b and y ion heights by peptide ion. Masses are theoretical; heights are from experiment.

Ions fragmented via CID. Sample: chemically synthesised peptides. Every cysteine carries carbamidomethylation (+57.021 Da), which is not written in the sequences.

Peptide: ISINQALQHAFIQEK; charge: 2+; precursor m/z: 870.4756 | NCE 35
276.1554 6 y2
314.2074 6 b3
404.2140 20 y3
428.2504 4 b4
503.2774 2 b9^2
517.2980 36 y4
538.7960 6 b10^2
556.3090 6 b5
557.3062 1 y9^2
592.8248 10 y10^2
612.3302 6 b11^2
627.3461 8 b6
656.8541 4 y11^2
664.3665 58 y5
668.8723 7 b12^2
713.8755 64 y12^2
732.9016 6 b13^2
735.4036 60 y6
740.4301 11 b7
770.4175 58 y13^2
797.4229 14 b14^2
813.9335 41 y14^2
872.4625 4 y7
1000.5211 52 y8
1005.5476 37 b9
1076.5847 50 b10
1113.6051 73 y9
1184.6422 72 y10
1223.6531 76 b11
1312.7008 14 y11
1336.7372 100 b12
1426.7438 14 y12
1464.7958 37 b13
1539.8278 3 y13
1593.8384 15 b14

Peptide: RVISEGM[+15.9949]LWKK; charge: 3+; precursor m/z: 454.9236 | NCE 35
147.1128 23 y1
256.1768 8 b2
275.2078 15 y2
287.6892 15 y4^2
361.2069 8 y5^2
369.2609 46 b3
389.7177 100 y6^2
395.1998 15 b7^2
461.2871 31 y3
497.7549 15 y8^2
544.7815 15 b9^2
574.3712 54 y4
585.3355 100 b5
608.8290 8 b10^2
642.3569 54 b6
778.4280 8 y6
789.3923 15 b7
902.4764 15 b8
1088.5558 15 b9

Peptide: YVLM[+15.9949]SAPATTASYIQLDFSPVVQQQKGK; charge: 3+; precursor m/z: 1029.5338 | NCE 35
523.2585 1 b4
681.3276 4 b6
983.0256 1 y17^2
1011.5945 3 y9
1018.5442 3 y18^2
1069.0680 3 y19^2
1098.6266 1 y10
1119.5919 3 y20^2
1155.1105 2 y21^2
1203.6368 100 y22^2
1239.1554 14 y23^2
1245.6949 2 y11
1282.6714 26 y24^2
1356.1891 10 y25^2
1412.7311 4 y26^2

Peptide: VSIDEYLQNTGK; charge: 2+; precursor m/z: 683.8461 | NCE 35
204.1343 5 y2
300.1918 2 b3
305.1819 16 y3
415.2187 21 b4
419.2249 69 y4
476.7404 3 y8^2
544.2613 16 b5
547.2834 93 y5
590.7958 39 y10^2
634.3119 21 y11^2
660.3675 95 y6
707.3246 13 b6
820.4087 21 b7
823.4308 100 y7
948.4673 31 b8
952.4734 57 y8
1062.5103 11 b9
1067.5004 97 y9
1163.5579 18 b10
1180.5845 26 y10
1220.5793 5 b11
1267.6165 7 y11